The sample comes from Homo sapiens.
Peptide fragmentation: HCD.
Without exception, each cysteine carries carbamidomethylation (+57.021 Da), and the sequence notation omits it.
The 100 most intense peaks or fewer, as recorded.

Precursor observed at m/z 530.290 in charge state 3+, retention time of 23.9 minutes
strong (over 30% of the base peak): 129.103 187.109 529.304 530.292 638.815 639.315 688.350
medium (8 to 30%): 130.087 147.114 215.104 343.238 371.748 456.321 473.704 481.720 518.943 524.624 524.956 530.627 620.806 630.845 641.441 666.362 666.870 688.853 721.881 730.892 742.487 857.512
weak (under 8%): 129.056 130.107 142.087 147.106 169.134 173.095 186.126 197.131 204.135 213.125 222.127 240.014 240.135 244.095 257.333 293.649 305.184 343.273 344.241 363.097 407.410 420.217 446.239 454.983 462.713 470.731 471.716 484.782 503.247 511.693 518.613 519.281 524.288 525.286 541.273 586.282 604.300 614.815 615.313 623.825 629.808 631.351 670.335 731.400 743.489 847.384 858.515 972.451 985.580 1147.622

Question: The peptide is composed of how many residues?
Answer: A total of 15 residues.

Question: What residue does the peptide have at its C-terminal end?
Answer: K = lysine.

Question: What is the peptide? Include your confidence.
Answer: {"KEASSTQDTGKLPVK": "probable"}

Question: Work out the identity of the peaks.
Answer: {"129.103": "y1-H2O", "130.087": "y1-NH3", "130.107": "y1-H2O iso1", "147.114": "y1", "240.135": "b2-H2O", "293.649": "b6-H2O++", "343.238": "y3", "344.241": "y3 iso1", "371.748": "y7++", "456.321": "y4", "484.782": "y9-NH3++", "503.247": "b5", "524.288": "parent-H2O+++", "524.624": "parent-NH3+++", "524.956": "parent-NH3+++ iso1", "525.286": "parent-NH3+++ iso2", "530.292": "parent+++", "530.627": "parent+++ iso1", "586.282": "b6-H2O", "604.300": "b6", "614.815": "b12-H2O++", "615.313": "b12-NH3++", "623.825": "b12++", "630.845": "y12++", "631.351": "y12++ iso1", "641.441": "y6", "666.362": "y13++", "666.870": "y13++ iso1", "721.881": "b14++", "730.892": "y14++", "731.400": "y14++ iso1", "742.487": "y7", "743.489": "y7 iso1", "847.384": "b8", "857.512": "y8", "858.515": "y8 iso1", "985.580": "y9"}

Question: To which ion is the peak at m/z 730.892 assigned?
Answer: For m/z 730.892, the assignment is y14++: the last 14 residues (EASSTQDTGKLPVK), charge 2+.

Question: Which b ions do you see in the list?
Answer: b5, b6, b8, b12 and b14.